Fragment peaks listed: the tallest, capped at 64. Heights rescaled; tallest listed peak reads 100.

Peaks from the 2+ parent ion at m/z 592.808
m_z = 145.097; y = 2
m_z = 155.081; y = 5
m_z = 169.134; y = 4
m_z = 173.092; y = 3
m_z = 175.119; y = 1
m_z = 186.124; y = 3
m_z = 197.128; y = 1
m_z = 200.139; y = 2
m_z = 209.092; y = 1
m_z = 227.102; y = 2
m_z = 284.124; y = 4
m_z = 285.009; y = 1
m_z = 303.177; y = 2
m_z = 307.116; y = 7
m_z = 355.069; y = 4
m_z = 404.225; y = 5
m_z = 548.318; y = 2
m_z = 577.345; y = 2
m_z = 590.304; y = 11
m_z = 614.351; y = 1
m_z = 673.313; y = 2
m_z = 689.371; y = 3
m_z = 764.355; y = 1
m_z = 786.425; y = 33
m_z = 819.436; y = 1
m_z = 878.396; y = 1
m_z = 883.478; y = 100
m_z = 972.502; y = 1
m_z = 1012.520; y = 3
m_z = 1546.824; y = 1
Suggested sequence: ATEPPVWTGAR (high)
Formula: C53H81N15O16 | Backbone bonds with an ion: 8 of 10 | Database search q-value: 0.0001 | From protein: Serine/threonine-protein phosphatase PGAM5, mitochondrial (Pgam5, A1A4A7) | Taxon: Mus musculus
Peak labels:
883.478 y8
786.425 y7
590.304 y5
155.081 b2-H2O
404.225 y4
284.124 b3-H2O
169.134 int(PV-CO)
689.371 y6
1012.520 y9
173.092 b2
227.102 int(EP)
145.097 a2
303.177 y3
175.119 y1
197.128 int(PV)
209.092 int(EP-H2O)

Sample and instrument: Source organism: Mus musculus. Sample details: material: RNA pull-down eluate from differentiated neuronal cell lysate; extract: desthiobiotinylated RNA affinity purification. Proteolytic enzyme: trypsin. Instrument: Q Exactive HF. Fragment peaks have been charge-reduced to 1+ wherever their charge could be determined.